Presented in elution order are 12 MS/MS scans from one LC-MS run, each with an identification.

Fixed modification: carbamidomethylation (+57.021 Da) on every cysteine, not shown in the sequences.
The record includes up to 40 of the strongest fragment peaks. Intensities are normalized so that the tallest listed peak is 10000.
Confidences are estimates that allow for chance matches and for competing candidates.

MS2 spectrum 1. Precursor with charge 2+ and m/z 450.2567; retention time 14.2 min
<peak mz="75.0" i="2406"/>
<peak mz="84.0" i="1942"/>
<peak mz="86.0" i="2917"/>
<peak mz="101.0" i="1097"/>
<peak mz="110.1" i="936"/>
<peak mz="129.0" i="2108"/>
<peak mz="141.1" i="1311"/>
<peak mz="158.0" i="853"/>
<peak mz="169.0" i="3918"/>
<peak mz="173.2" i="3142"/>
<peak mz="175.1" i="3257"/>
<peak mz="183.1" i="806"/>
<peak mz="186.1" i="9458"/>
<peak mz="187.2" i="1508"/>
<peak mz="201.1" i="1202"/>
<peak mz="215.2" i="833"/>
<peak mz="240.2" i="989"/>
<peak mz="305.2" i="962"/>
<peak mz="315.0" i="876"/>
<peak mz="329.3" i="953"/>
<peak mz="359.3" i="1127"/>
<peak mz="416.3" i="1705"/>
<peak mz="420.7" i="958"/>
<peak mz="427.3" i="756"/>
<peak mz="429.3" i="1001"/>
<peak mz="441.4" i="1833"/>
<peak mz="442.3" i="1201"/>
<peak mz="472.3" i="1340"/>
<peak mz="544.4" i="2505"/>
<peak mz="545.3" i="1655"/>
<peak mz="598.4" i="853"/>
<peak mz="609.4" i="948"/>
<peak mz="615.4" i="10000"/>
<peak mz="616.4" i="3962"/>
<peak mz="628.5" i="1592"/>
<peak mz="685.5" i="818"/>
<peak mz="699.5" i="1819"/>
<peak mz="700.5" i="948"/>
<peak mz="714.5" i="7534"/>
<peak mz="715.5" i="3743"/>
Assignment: GQVAQQIR (confident)
Error: +0.4 ppm
Bond coverage: 5 of 7
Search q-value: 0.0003
Organism: Toxoplasma gondii
Order taken from the database: G1-Q2, Q6-I7
Annotation:
86.0: Imm-L/I
175.1: y(1)
186.1: b(2)
416.3: y(3)
441.4: prec-H2O 2+
544.4: y(4)
598.4: y(5)-NH3
615.4: y(5)
616.4: y(5) M+1
714.5: y(6)
715.5: y(6) M+1

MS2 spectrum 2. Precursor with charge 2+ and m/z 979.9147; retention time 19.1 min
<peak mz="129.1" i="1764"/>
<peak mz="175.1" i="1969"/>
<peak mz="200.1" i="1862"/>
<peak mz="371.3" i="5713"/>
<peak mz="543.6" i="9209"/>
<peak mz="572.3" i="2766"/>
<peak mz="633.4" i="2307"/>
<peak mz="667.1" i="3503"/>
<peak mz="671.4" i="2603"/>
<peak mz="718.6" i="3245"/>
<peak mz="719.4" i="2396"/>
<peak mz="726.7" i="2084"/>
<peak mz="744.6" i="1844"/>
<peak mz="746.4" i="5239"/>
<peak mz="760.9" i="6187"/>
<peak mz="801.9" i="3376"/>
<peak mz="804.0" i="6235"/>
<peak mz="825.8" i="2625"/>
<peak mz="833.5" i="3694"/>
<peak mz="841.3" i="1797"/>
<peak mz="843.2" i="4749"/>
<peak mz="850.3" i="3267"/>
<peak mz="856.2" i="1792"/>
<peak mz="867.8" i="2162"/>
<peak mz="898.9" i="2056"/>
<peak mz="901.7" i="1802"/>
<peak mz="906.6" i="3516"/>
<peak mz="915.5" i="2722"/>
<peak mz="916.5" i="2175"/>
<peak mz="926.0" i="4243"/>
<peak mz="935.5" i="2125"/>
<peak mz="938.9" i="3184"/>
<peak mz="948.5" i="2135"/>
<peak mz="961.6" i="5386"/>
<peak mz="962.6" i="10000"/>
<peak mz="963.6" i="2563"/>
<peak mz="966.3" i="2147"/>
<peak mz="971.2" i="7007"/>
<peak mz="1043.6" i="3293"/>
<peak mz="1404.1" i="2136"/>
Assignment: QVEESEDVHGDEVSEDR (probable)
Error: +0.6 ppm
Bond coverage: 4 of 16
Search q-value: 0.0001
Organism: Toxoplasma gondii
Order taken from the database: Q1-E3, E4-V8, G10-D16
Annotation:
175.1: y(1)
200.1: a(2)
801.9: y(14) 2+
906.6: y(8)
971.2: prec-H2O 2+
1043.6: y(9)

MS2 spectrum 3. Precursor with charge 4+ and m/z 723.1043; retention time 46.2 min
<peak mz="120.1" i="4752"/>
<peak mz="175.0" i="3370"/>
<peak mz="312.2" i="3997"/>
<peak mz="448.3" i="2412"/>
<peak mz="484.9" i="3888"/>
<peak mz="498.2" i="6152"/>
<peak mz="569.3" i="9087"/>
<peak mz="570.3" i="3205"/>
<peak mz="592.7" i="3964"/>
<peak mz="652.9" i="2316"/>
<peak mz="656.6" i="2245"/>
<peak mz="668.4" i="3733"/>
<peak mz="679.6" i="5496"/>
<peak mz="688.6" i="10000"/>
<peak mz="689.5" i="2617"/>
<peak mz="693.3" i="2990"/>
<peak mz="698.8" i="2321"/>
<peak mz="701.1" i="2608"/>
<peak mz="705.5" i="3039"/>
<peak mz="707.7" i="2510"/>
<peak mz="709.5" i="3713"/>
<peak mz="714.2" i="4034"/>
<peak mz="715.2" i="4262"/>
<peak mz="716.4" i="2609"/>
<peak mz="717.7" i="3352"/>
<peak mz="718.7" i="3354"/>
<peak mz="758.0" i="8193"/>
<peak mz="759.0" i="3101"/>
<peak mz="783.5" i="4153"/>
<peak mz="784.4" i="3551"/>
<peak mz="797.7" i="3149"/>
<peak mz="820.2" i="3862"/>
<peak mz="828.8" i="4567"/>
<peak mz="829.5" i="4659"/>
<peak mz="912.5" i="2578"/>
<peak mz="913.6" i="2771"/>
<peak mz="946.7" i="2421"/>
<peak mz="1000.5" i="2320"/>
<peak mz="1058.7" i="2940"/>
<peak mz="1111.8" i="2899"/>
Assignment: M[Oxidation]AVEIHRPVPGTAPPSFSSEDVAGEHR (probable)
Error: +0.2 ppm
Bond coverage: 11 of 26
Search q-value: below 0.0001
Organism: Toxoplasma gondii
Order taken from the database: M1-T12, P15-S16, F17-S19, G24-E25
Annotation:
120.1: Imm-F
175.0: y(1)
312.2: y(2)
498.2: y(4)
569.3: y(5)
570.3: y(5) M+1
652.9: b(12) 2+
668.4: y(6)
688.6: b(13) 2+
709.5: y(13) 2+
718.7: prec-H2O 4+
758.0: y(14) 2+
783.5: y(7)
828.8: b(16) 2+
912.5: y(8)
1111.8: b(21) 2+

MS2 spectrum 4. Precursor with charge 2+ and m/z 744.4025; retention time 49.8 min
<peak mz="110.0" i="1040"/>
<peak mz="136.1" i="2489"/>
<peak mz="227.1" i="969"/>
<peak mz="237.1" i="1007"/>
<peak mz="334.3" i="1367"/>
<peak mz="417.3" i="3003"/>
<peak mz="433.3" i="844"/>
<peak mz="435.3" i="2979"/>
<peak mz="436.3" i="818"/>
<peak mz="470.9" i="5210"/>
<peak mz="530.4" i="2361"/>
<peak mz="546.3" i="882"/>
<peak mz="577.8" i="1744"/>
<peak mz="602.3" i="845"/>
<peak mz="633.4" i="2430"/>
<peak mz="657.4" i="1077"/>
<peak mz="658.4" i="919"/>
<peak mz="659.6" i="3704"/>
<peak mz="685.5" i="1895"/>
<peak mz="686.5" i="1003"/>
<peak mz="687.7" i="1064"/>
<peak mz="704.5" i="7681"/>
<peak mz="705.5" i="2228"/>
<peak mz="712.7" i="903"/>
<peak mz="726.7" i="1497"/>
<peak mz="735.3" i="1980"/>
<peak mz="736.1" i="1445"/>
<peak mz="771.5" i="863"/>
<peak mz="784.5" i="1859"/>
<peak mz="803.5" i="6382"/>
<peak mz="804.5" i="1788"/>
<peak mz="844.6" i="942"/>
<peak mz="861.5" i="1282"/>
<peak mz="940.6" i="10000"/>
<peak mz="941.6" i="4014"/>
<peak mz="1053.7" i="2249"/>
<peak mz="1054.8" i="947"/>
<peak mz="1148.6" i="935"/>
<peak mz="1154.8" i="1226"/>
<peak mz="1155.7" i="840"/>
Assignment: GIYTIHVASLGNSR (confident)
Error: +0.8 ppm
Bond coverage: 9 of 13
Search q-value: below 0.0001
Organism: Toxoplasma gondii
Order taken from the database: G1-I2, G11-R14
Annotation:
110.0: Imm-H
136.1: Imm-Y
334.3: b(3)
417.3: b(4)-H2O
433.3: y(4)
435.3: b(4)
436.3: b(4) M+1
470.9: y(9) 2+
530.4: b(5)-H2O
546.3: y(5)
633.4: y(6)
657.4: a(6)
659.6: y(12) 2+
685.5: b(6)
686.5: b(6) M+1
704.5: y(7)
705.5: y(7) M+1
735.3: prec-H2O 2+
784.5: b(7)
803.5: y(8)
804.5: y(8) M+1
940.6: y(9)
941.6: y(9) M+1
1053.7: y(10)
1054.8: y(10) M+1
1154.8: y(11)
1155.7: y(11) M+1

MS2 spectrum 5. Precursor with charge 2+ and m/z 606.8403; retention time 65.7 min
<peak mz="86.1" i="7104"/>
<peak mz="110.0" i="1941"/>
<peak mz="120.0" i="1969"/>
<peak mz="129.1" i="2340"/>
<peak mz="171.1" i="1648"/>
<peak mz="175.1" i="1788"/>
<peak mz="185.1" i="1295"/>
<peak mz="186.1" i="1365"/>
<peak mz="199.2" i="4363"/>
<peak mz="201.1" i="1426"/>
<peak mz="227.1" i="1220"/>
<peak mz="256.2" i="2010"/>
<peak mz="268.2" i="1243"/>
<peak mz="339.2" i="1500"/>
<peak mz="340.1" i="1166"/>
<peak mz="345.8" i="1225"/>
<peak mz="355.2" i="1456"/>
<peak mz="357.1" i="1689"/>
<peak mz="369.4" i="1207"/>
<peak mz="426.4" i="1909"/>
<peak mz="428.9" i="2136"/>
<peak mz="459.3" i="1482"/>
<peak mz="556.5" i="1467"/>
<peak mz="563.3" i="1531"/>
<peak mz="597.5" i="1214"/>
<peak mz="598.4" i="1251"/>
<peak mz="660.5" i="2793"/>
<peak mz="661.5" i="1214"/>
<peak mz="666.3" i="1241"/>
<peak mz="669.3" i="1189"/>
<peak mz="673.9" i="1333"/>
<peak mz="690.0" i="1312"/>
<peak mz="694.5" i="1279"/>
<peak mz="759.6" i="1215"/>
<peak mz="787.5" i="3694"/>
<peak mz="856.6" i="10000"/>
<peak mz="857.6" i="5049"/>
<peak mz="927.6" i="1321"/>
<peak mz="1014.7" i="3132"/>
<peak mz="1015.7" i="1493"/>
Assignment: TPSAPVSVWLR (confident)
Error: -0.2 ppm
Bond coverage: 7 of 10
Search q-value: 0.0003
Organism: Toxoplasma gondii
Order taken from the database: S7-L10
Annotation:
86.1: Imm-L/I
171.1: a(2)
175.1: y(1)
199.2: b(2)
268.2: b(3)-H2O
339.2: b(4)-H2O
357.1: b(4)
428.9: y(7) 2+
556.5: y(10) 2+
660.5: y(5)
661.5: y(5) M+1
759.6: y(6)
856.6: y(7)
857.6: y(7) M+1
927.6: y(8)
1014.7: y(9)
1015.7: y(9) M+1

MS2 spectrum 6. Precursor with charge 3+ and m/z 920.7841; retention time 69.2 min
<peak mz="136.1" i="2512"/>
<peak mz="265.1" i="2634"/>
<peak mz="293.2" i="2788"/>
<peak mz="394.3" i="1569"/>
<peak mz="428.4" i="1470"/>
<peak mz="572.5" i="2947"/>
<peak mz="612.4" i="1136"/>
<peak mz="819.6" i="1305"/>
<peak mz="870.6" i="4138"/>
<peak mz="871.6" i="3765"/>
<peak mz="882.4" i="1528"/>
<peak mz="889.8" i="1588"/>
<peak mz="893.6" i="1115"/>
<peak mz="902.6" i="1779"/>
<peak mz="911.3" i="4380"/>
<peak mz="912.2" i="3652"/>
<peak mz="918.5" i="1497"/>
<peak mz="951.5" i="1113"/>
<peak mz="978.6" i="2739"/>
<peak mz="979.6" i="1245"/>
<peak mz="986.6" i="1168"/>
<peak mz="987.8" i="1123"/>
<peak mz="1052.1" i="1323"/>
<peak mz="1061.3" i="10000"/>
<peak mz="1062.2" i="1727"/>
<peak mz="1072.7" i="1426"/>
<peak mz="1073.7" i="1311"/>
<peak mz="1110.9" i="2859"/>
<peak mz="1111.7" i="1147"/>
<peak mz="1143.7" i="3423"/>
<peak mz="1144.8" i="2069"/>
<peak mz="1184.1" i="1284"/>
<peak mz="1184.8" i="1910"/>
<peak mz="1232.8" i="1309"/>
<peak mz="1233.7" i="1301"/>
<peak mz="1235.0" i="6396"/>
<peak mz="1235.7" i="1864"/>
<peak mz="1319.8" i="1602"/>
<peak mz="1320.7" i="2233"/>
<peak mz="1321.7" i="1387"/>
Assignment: YETFVPRPPATNEDPQVDDETLVK (probable)
Error: +0.5 ppm
Bond coverage: 8 of 23
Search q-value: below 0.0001
Organism: Toxoplasma gondii
Order taken from the database: Y1-E2, P6-R7, P8-D14, P15-Q16, D18-K24
Annotation:
136.1: Imm-Y
265.1: a(2)
293.2: b(2)
394.3: b(3)
572.5: y(10) 2+ or y(5)-NH3
612.4: a(5)
819.6: y(7)
893.6: b(7)
918.5: y(8)
1052.1: y(19)-H2O 2+
1061.3: y(19) 2+
1110.9: y(20) 2+
1143.7: y(10)
1144.8: y(10) M+1
1184.1: y(21) 2+
1235.0: y(22) 2+

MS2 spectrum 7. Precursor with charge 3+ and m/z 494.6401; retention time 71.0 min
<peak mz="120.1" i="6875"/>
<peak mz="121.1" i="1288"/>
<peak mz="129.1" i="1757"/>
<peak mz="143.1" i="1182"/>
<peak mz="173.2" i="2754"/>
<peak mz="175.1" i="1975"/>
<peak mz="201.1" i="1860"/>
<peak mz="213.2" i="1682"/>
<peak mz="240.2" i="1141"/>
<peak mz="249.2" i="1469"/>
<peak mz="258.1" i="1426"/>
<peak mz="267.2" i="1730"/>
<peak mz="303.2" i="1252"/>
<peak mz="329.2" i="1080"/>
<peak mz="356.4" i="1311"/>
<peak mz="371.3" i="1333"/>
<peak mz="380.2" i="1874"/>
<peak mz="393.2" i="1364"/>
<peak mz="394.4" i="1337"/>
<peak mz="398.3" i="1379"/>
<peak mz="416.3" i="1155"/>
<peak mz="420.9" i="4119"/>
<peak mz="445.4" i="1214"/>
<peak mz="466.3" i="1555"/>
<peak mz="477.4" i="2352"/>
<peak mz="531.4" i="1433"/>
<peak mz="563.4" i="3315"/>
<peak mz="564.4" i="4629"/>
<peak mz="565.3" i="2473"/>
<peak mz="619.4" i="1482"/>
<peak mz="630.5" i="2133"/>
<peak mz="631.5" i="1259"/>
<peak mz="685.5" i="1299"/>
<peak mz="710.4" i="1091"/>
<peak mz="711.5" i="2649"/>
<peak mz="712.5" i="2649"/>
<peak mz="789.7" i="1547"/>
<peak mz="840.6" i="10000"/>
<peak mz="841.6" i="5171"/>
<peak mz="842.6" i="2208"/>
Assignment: ISGISALPIVLDRK (confident)
Error: +0.5 ppm
Bond coverage: 8 of 13
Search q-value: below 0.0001
Organism: Toxoplasma gondii
Order taken from the database: I1-S2, S5-A6, P8-I9, L11-D12, R13-K14
Annotation:
129.1: y(1)-H2O
173.2: a(2)
201.1: b(2)
240.2: b(3)-H2O
258.1: b(3)
303.2: y(2)
371.3: b(4)
420.9: y(7) 2+
477.4: y(8) 2+
531.4: y(4)
630.5: y(5)
840.6: y(7)
841.6: y(7) M+1

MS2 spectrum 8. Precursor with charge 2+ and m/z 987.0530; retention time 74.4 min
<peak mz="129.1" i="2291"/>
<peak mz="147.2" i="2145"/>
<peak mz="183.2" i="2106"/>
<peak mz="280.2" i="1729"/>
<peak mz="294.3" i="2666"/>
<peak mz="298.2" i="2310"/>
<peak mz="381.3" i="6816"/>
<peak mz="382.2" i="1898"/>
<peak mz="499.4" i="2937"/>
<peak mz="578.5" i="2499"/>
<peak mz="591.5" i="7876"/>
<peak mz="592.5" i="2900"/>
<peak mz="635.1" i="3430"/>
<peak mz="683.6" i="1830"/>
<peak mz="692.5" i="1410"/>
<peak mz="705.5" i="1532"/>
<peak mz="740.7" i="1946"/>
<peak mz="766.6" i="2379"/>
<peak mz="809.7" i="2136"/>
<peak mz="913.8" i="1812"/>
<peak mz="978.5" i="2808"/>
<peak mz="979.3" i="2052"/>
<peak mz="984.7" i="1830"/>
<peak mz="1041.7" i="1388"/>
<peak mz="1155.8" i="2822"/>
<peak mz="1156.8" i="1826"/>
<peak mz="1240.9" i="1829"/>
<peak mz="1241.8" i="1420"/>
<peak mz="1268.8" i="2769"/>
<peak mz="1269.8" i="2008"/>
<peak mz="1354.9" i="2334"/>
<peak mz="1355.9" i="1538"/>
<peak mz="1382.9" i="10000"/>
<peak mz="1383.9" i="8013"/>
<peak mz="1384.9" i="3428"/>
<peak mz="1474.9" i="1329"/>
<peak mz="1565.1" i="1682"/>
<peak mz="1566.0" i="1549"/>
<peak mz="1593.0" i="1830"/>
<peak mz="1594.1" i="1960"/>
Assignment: GVVSRPAVFAGNLNPISFK (confident)
Error: +1.0 ppm
Bond coverage: 12 of 18
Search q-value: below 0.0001
Organism: Toxoplasma gondii
Order taken from the database: G1-R5, P6-V8
Annotation:
129.1: a(2) or y(1)-H2O
147.2: y(1)
294.3: y(2)
381.3: y(3)
382.2: y(3) M+1
499.4: b(5)
578.5: b(6)-H2O or b(12) 2+
591.5: y(5)
592.5: y(5) M+1
635.1: b(13) 2+
705.5: y(6)
740.7: b(15) 2+
766.6: b(8)
913.8: b(9)
984.7: b(10)
1041.7: b(11)
1155.8: b(12)
1156.8: b(12) M+1
1240.9: a(13)
1268.8: b(13)
1269.8: b(13) M+1
1354.9: a(14)
1382.9: b(14)
1383.9: b(14) M+1
1474.9: y(14)
1593.0: b(16)
1594.1: b(16) M+1

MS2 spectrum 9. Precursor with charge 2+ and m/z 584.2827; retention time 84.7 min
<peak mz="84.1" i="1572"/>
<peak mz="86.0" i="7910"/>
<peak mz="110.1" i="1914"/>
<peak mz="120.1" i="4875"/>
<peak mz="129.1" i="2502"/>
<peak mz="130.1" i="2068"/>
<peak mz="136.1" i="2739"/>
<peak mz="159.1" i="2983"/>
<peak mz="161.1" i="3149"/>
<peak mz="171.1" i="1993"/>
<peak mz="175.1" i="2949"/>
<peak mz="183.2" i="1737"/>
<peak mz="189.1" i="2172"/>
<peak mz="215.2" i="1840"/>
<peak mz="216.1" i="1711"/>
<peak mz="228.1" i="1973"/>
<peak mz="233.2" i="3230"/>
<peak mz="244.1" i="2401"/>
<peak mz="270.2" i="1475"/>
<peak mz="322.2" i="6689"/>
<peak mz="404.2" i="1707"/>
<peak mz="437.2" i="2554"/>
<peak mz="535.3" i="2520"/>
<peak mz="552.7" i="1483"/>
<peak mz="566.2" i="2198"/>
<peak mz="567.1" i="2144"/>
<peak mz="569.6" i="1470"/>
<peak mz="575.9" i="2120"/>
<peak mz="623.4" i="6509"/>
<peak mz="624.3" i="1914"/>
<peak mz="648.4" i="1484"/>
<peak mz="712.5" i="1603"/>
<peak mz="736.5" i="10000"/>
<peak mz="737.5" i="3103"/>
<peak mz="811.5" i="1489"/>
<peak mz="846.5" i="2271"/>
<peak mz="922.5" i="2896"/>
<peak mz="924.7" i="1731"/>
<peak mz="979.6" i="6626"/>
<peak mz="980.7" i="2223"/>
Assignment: TSGWLWDFR (confident)
Error: -0.0 ppm
Bond coverage: 7 of 8
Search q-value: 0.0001
Organism: Toxoplasma gondii
Order taken from the database: T1-S2
Annotation:
86.0: Imm-L/I
120.1: Imm-F
159.1: Imm-W
161.1: a(2)
171.1: b(2)-H2O
175.1: y(1)
189.1: b(2)
228.1: b(3)-H2O
322.2: y(2)
404.2: a(4)
437.2: y(3)
623.4: y(4)
624.3: y(4) M+1
736.5: y(5)
737.5: y(5) M+1
846.5: b(7)
922.5: y(6)
979.6: y(7)
980.7: y(7) M+1

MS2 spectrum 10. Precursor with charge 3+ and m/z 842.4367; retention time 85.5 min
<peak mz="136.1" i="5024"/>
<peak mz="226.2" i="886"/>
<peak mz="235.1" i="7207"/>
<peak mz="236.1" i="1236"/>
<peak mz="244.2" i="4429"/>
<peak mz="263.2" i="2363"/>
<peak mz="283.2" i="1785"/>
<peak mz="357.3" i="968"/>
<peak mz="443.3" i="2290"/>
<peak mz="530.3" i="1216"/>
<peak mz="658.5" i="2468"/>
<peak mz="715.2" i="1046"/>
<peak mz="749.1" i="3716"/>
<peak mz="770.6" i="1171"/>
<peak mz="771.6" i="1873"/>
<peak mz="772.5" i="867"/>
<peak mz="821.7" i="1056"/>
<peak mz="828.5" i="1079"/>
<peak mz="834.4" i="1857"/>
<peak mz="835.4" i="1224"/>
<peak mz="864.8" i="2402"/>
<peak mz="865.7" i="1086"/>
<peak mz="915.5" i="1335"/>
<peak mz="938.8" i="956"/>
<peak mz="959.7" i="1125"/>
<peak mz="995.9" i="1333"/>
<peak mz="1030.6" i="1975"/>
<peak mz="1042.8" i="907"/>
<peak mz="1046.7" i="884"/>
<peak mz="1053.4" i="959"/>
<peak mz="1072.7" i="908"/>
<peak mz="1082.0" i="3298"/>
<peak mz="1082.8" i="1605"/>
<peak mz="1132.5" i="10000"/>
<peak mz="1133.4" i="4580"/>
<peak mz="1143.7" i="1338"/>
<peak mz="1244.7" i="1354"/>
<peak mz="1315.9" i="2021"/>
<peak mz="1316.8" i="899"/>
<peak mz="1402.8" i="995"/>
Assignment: YVTGDDFSVIIPVRNEEAYLPK (probable)
Error: +1.3 ppm
Bond coverage: 11 of 21
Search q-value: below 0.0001
Organism: Toxoplasma gondii
Order taken from the database: Y1-V2, D6-F7, P12-Y19, P21-K22
Annotation:
136.1: Imm-Y
226.2: y(2)-H2O
235.1: a(2)
244.2: y(2)
263.2: b(2)
357.3: y(3)
443.3: b(8) 2+
658.5: y(11) 2+
715.2: y(12) 2+
771.6: y(13) 2+
864.8: y(15) 2+
995.9: y(17) 2+
1053.4: y(18) 2+
1072.7: y(19)-H2O 2+
1082.0: y(19) 2+
1132.5: y(20) 2+
1315.9: y(11)
1316.8: y(11) M+1

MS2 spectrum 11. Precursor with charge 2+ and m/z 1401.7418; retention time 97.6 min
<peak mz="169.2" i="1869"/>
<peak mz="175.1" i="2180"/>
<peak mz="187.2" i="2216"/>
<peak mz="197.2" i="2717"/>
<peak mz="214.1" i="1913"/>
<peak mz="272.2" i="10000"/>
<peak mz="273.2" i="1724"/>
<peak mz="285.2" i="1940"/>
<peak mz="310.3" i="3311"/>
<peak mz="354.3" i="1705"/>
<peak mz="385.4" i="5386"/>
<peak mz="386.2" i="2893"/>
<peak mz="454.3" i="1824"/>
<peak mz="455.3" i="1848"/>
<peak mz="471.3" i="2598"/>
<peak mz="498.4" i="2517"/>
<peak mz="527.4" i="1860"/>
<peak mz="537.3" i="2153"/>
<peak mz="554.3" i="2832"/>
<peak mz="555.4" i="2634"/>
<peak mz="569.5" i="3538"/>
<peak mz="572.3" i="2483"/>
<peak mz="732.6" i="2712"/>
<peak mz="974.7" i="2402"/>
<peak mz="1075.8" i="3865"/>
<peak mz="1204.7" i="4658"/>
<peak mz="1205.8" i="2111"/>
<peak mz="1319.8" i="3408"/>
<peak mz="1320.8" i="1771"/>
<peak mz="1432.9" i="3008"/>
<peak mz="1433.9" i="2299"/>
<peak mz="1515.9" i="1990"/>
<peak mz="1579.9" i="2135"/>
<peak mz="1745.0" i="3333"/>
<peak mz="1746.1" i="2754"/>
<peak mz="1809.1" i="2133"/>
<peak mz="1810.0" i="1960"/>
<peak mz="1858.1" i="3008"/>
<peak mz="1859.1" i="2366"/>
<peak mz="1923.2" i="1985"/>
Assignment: SVVNATPVILTQM[Oxidation]LDETNQYALLPR (confident)
Error: +2.0 ppm
Bond coverage: 16 of 24
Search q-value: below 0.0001
Organism: Toxoplasma gondii
Order taken from the database: S1-V2, V3-A5, P7-L10, T11-Q12, N18-Q19
Annotation:
169.2: b(2)-H2O
175.1: y(1)
187.2: b(2)
272.2: y(2)
385.4: y(3)
454.3: b(5)-NH3
471.3: b(5)
498.4: y(4)
554.3: b(6)-H2O
569.5: y(5)
572.3: b(6)
732.6: y(6)
974.7: y(8)
1075.8: y(9)
1204.7: y(10)
1319.8: y(11)
1320.8: y(11) M+1
1432.9: y(12)
1433.9: y(12) M+1
1579.9: y(13)
1809.1: y(15)
1810.0: y(15) M+1

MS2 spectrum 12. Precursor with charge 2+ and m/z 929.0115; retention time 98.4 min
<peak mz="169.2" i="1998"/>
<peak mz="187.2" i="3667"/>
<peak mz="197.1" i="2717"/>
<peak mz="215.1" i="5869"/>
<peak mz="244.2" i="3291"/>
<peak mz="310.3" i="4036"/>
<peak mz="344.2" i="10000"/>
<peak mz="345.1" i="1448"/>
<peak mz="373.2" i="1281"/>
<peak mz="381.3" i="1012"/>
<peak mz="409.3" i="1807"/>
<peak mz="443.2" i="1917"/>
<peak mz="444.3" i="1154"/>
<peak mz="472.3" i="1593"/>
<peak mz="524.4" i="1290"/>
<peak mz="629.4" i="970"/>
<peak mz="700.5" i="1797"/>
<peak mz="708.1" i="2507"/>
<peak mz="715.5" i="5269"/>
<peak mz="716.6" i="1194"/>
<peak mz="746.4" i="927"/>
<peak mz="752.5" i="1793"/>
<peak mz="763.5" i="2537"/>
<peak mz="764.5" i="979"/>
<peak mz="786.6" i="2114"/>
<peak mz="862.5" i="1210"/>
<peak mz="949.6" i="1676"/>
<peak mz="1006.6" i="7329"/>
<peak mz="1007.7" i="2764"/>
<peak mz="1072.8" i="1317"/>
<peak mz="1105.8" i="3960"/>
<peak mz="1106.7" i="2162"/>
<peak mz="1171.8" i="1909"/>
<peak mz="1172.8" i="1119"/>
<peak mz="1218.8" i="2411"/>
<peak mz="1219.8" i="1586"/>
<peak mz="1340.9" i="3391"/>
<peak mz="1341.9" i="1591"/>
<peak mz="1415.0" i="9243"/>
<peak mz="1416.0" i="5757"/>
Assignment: DVEVPVLVGYAPQFVPK (confident)
Error: +0.0 ppm
Bond coverage: 10 of 16
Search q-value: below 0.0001
Organism: Toxoplasma gondii
Order taken from the database: D1-V2, P5-V6, P12-V15, P16-K17
Annotation:
187.2: a(2)
197.1: b(2)-H2O
215.1: b(2)
244.2: y(2)
344.2: b(3)
443.2: b(4)
472.3: y(4)-H2O
708.1: y(13) 2+
715.5: y(6)
716.6: y(6) M+1
752.5: b(7)
786.6: y(7)
949.6: y(8)
1006.6: y(9)
1007.7: y(9) M+1
1105.8: y(10)
1106.7: y(10) M+1
1218.8: y(11)
1219.8: y(11) M+1
1415.0: y(13)
1416.0: y(13) M+1

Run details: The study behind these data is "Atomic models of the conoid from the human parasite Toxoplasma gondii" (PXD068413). Organism: Toxoplasma gondii. Proteins were proteolysed with trypsin. Data were collected on Orbitrap Eclipse. Fragment masses are of low resolution, good to about 0.5 m/z.